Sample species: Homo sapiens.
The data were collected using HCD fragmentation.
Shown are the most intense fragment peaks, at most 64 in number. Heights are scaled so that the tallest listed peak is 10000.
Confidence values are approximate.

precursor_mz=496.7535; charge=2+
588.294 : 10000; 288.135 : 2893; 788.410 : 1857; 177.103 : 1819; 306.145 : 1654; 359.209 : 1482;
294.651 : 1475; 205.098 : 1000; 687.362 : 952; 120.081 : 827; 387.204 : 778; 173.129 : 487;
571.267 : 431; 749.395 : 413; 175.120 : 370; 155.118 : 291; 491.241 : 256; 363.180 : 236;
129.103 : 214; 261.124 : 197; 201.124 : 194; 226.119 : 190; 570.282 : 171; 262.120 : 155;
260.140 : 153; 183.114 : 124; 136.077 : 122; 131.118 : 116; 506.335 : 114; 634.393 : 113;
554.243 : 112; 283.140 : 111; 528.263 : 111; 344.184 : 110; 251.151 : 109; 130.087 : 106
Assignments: 120.08 (immonium F); 173.13 (int TV-CO); 175.12 (y1); 177.10 (a2); 183.11 (int TV-H2O); 201.12 (int TV); 205.10 (b2); 226.12 (int PQ); 283.14 (int PQG); 288.14 (b3-H2O); 294.65 (y5²⁺); 306.15 (b3); 344.18 (y6²⁺); 363.18 (y3); 387.20 (b4-H2O); 491.24 (y4); 571.27 (y5-NH3); 588.29 (y5); 687.36 (y6); 788.41 (y7)
Sequences that fit:
1) GFTVPQGMR (high, 99%)
Elemental formula: C43H69N13O12S
Calculated monoisotopic mass: 991.4909 Da
Error: +1.5 ppm
Cleavages seen: 6 of 8
Organism: Homo sapiens
Measured neutral mass: 991.492 Da